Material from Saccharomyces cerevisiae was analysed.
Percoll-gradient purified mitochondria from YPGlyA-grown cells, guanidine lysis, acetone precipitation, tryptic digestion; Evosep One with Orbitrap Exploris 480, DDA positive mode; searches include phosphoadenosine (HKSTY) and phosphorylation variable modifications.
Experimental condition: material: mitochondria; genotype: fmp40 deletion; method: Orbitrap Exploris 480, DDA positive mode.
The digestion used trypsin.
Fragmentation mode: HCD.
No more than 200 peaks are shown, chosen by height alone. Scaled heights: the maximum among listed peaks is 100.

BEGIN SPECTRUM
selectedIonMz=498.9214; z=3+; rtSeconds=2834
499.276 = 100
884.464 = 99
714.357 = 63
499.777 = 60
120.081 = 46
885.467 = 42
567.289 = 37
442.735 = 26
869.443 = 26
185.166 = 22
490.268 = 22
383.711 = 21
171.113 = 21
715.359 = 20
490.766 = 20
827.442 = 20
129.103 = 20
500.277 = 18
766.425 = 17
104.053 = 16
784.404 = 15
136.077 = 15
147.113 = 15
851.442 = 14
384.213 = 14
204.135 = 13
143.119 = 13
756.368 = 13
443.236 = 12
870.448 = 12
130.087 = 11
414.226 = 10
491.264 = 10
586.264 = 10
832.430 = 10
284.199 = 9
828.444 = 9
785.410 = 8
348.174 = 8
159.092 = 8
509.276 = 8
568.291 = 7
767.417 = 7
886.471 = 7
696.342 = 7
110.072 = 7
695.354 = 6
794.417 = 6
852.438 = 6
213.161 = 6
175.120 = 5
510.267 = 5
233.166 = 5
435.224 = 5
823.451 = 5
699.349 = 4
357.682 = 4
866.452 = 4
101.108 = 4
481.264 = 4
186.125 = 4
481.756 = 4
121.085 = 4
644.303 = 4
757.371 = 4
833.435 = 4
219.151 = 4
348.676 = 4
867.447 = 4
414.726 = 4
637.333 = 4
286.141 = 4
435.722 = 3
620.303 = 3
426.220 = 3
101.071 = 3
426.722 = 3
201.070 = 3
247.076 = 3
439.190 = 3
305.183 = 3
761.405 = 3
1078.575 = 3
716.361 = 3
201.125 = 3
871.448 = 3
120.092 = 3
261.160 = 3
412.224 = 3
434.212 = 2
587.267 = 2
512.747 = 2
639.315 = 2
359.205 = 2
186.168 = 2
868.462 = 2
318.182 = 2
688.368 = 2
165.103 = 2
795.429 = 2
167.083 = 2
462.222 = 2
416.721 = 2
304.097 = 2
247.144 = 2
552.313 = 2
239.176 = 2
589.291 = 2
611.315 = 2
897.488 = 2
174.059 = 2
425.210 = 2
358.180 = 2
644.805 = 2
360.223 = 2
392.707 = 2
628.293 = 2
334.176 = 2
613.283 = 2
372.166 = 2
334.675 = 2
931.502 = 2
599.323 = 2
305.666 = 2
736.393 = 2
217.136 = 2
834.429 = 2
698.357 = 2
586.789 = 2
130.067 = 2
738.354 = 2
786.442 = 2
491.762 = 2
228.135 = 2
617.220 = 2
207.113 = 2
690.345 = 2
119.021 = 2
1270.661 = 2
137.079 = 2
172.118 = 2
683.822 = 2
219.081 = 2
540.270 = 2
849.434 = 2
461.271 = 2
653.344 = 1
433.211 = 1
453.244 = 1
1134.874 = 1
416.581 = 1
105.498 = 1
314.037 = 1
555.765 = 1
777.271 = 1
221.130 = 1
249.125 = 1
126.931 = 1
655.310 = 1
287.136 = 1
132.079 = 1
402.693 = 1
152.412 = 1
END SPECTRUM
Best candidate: MDGIFVAYHNISK
ID confidence: firm
Next best: none close
Mods: none
Explained intensity: 13%
Backbone bonds with an ion: 8 of 12
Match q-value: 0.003
Fragment assignments: 101.108 imm K, 104.053 imm M, 110.072 imm H, 120.081 imm F, 121.085 imm F iso1, 129.103 y1-H2O, 130.087 y1-NH3, 136.077 imm Y, 137.079 imm Y iso1, 147.113 y1, 219.081 a2, 247.076 b2, 304.097 b3, 416.721 y7^2+, 461.271 y4, 761.405 y6, 832.430 y7, 833.435 y7 iso1, 931.502 y8, 1078.575 y9